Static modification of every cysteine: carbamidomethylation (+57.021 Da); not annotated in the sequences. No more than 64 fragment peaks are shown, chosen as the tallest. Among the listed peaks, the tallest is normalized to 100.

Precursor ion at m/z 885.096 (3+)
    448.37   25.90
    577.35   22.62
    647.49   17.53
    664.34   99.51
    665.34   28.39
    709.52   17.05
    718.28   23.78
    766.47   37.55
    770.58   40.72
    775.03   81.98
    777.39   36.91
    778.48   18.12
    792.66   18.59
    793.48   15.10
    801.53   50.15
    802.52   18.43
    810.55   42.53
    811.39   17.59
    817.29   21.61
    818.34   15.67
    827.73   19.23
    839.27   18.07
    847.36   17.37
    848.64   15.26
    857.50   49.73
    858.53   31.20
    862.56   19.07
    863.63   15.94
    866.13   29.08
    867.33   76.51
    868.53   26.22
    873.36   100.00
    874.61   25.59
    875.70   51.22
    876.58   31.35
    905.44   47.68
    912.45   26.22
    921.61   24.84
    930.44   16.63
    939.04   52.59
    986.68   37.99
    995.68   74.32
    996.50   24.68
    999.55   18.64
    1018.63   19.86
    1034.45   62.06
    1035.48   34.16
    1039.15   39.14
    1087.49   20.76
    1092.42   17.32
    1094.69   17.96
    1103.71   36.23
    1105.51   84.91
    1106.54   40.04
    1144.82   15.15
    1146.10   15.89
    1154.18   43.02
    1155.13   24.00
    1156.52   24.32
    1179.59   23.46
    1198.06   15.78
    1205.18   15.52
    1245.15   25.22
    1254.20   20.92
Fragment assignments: y4 (448.37) | y5 (577.35) | y6 (664.34) | y6 13C (665.34) | b13^2+ (718.28) | b14^2+ (775.03) | y7 (777.39) | y7 13C (778.48) | b15^2+ (810.55) | b8 (847.36) | y8 (905.44) | b17^2+ (939.04) | b18^2+ (995.68) | y18^2+ (1018.63) | y9 (1034.45) | y9 13C (1035.48) | b19^2+ (1039.15) | y10-H2O (1087.49) | b20-H2O^2+ (1094.69) | b20^2+ (1103.71) | y10 (1105.51) | y10 13C (1106.54) | b21^2+ (1154.18) | b23-H2O^2+ (1245.15) | b23^2+ (1254.20)
Candidate: TSDNSLTKSEEENLAEQLSETSLK 99%
Mods: none
Theoretical neutral mass: 2652.2614 Da
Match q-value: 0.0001
Protein match: PAN2-PAN3 deadenylation complex catalytic subunit PAN2 (PAN2, K1PF10)
Location: 688-711
Taxon: Magallana gigas
Precursor neutral mass: 2652.266 Da
Order taken from the database: T1-L6, T7-K8, S9-N13, S22-L23

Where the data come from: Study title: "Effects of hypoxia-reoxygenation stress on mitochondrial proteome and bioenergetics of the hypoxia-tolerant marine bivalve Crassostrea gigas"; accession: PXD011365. The sample was prepared from Magallana gigas. Recorded for this sample: material: gill mitochondria; extract: phosphoprotein-enriched mitochondrial proteins. The protein sample was treated with trypsin for digestion. Fragment tolerance: 0.5 m/z.